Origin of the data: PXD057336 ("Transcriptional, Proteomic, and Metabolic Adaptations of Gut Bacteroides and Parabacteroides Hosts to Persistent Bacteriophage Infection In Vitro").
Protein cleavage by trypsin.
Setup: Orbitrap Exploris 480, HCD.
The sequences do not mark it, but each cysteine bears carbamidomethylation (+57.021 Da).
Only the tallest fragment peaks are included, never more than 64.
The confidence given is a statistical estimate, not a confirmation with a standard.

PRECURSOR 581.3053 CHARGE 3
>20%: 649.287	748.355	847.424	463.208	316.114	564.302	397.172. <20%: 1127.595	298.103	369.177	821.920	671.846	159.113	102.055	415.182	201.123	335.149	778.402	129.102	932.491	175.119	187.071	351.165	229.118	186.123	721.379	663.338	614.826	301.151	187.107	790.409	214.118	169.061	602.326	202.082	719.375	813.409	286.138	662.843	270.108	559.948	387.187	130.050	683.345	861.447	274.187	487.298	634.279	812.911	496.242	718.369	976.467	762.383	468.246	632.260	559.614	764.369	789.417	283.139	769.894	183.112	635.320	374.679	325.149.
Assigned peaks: 564.302 is y9 2+ | 1127.595 is y9 | 821.920 is y14 2+ | 671.846 is y11 2+ | 159.113 is a2 | 778.402 is y13 2+ | 175.119 is y1 | 721.379 is y12 2+ | 663.338 is y11-NH3 2+ | 614.826 is y10 2+ | 301.151 is b3 | 187.107 is b2 | 602.326 is y5 | 813.409 is y14-NH3 2+ | 662.843 is y11-H2O 2+ | 274.187 is y2 | 487.298 is y4 | 812.911 is y14-H2O 2+ | 283.139 is b3-H2O | 769.894 is y13-NH3 2+
Likeliest peptide: VSNVNTPNWKDVNVR (prob. 0.99)
Mods: none | Monoisotopic mass: 1740.8907 Da | Share of listed intensity explained: 25% | Backbone bonds with an ion: 10 of 14 | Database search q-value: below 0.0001 | Precursor neutral mass: 1740.894 Da | Residues whose order the peaks leave open: P7-K10, V12-N13
Apparently also in the isolation window: EGEVVWQCR (2+), giving 187.071 is b2 | 316.114 is b3 | 335.149 is y2 | 415.182 is b4 | 463.208 is y3 | 649.287 is y4 | 748.355 is y5 | 847.424 is y6 | 976.467 is y7